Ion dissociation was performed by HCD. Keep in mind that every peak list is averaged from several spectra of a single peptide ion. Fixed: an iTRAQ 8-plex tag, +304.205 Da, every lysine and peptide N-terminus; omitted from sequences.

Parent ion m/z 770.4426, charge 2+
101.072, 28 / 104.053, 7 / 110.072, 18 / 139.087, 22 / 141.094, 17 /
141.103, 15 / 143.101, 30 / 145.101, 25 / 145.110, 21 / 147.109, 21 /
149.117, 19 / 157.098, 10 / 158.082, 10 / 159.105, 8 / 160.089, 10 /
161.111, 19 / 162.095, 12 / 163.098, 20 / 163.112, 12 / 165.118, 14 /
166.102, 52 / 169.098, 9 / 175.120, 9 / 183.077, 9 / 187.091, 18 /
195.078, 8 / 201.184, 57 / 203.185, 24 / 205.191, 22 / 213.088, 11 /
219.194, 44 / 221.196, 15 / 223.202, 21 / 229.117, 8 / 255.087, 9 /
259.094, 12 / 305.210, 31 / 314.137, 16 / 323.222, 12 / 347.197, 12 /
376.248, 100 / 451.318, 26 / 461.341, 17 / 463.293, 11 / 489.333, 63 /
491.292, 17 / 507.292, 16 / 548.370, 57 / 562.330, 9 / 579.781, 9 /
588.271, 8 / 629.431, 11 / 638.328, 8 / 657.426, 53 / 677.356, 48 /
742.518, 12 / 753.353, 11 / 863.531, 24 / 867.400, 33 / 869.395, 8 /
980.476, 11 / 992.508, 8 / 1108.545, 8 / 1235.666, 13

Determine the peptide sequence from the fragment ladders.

Precursor (2+) at m/z 770.4426: neutral mass 1538.871 Da.

y ladder, read from the C-terminal end, beginning with water plus a proton (19.018):
y1 451.318: +432.300 = K(+304.21)
y2 548.370: +97.052 = P
y 863.531: +315.161 = a gap of unknown composition
From the final y ion to the full peptide (MH+): 676.35 = maybe W + W, after taking off the terminal +304.21

b series read N-terminus first; origin at a proton (1.007):
b1 491.292: +490.285 = W with the terminal +304.21
b2 562.330: +71.038 = A
b3 677.356: +115.026 = D
b 992.508: +315.152 = a gap of unknown composition
Gap between the last b ion and the whole peptide (MH+, less water): 529.36 = a gap that fits K(+304.21) + P (order open)

Reading, N- to C-terminus: WAD<gap 315.152>PK (unresolved stretches are given as masses).

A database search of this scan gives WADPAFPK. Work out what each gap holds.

315.152: PAF, 315.158 by calculation
The whole peptide comes to 1538.871 Da, against 1538.871 measured.

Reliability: confident
Fragment assignments: 548.370 (y2), 677.356 (b3), 305.210 (tag ion), 451.318 (y1), 863.531 (y5), 491.292 (b1), 463.293 (a1), 562.330 (b2), 992.508 (b6)